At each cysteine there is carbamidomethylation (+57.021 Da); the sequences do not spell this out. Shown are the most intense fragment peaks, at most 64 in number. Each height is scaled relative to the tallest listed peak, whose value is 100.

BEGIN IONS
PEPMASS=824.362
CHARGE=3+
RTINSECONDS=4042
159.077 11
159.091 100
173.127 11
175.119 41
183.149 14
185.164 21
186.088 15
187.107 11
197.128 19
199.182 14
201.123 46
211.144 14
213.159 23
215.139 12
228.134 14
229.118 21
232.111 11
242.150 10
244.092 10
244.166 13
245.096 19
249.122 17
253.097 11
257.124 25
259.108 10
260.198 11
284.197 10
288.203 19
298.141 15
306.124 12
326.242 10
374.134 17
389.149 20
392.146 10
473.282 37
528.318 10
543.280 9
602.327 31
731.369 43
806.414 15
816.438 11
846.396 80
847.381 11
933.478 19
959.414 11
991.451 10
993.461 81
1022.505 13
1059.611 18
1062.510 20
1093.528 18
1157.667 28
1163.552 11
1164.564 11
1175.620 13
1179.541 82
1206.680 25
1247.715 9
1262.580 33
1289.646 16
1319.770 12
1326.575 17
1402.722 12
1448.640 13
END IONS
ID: VECVGDDIAWM(ox)WFDEEGQLR
Match confidence: near certain
Mods: oxidation on M11 | Chemical formula: C108H155N27O36S2 | Calculated monoisotopic mass: 2470.0569 Da | Order not fixed by the main ion series: V1-E2, V4-A9, G17-Q18
Fragment ions:
y1 175.119
y2 288.203
y4 473.282
y5 602.327
y6 731.369
y7 846.396
y8 993.461
y9 1179.541
y10 1326.575
b2 229.118
b3 389.149
b9 959.414
y10-CH4SO 1262.580
a2 201.123
internal GQ 186.088
internal QL 242.150
internal FDE-H2O 374.134
internal FDE 392.146
Imm-W 159.091

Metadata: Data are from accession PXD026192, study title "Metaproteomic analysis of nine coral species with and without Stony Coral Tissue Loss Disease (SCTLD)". Recorded for this sample: organism: Meandrina meandrites; material: coral nubbin (tissue with skeleton). Digestion was done with trypsin. Data were collected on Orbitrap Fusion Lumos.